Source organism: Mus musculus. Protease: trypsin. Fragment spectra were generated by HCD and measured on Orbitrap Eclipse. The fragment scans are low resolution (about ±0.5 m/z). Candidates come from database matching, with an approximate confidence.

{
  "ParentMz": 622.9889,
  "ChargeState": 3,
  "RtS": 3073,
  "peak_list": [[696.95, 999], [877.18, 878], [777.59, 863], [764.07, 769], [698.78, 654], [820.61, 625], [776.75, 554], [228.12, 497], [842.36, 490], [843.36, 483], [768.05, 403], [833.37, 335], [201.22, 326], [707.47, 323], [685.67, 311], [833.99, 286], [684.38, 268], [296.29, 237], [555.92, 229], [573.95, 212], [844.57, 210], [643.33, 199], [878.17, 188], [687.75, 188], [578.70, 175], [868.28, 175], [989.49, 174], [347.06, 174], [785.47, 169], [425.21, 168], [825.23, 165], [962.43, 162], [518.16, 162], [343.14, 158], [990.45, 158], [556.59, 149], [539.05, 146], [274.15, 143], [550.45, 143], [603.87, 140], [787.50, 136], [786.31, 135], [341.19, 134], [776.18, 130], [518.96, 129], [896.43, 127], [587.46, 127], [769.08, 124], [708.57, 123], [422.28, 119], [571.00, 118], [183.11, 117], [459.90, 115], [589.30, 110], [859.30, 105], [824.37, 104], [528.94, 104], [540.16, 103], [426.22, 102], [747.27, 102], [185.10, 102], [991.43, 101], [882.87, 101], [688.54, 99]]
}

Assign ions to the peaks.
y2 = 274.15, y5 = 587.46, y6 = 747.27, y8 = 962.43, y9^2+ = 550.45, y10^2+ = 578.70, y11^2+ = 643.33, y12^2+ = 707.47, y13^2+ = 764.07, y14^2+ = 820.61, y15^2+ = 877.18, b2 = 228.12, b3 = 341.19

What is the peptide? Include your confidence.
LNILQEGHSQC[Carbamidomethyl]LEAVR 0.99

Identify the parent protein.
Ankyrin repeat domain-containing protein 54 (Ankrd54, Q91WK7), residues 219 to 234.

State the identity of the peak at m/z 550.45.
What appears at m/z 550.45 is y9^2+, namely the last 9 residues (HSQCLEAVR), charge 2+.